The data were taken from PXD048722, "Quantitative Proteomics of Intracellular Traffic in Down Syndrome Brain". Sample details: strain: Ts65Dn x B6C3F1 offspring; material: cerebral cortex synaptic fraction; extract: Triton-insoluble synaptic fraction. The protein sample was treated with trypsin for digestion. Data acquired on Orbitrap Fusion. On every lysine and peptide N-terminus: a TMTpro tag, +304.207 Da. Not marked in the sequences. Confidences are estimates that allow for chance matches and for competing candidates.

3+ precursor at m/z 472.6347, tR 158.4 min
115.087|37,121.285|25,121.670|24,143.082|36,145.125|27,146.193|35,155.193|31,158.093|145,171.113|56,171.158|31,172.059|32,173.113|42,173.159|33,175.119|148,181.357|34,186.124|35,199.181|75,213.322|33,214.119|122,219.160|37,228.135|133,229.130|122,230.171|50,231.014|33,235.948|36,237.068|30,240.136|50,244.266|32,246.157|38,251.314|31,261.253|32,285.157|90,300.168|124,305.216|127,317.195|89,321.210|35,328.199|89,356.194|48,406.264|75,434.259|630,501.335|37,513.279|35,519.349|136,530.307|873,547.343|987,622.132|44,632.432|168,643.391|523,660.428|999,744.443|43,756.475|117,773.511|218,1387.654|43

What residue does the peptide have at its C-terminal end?
Arginine, R.

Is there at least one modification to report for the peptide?
No, nothing to report.

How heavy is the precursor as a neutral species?
1414.882 Da [(m/z − 1.00728) × 3].

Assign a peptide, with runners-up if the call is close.
ELLIIGGVAAR (0.99)

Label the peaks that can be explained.
115.087 [internal-AA-CO], 143.082 [internal-AA], 158.093 [y1-NH3], 171.113 [internal-IG], 175.119 [y1], 214.119 [internal-GGV], 228.135 [internal-IGG], 229.130 [y2-NH3], 246.157 [y2], 285.157 [internal-GGVA], 300.168 [y3-NH3], 305.216 [whole tag], 317.195 [y3], 406.264 [a1], 434.259 [b1], 513.279 [y6-NH3], 519.349 [a2], 530.307 [y6], 547.343 [b2], 632.432 [a3], 643.391 [y7], 660.428 [b3], 756.475 [y8], 773.511 [b4]

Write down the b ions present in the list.
b1, b2, b3 and b4.

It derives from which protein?
ATP-dependent RNA helicase DDX1 (Ddx1, Q91VR5), residues 320 to 330.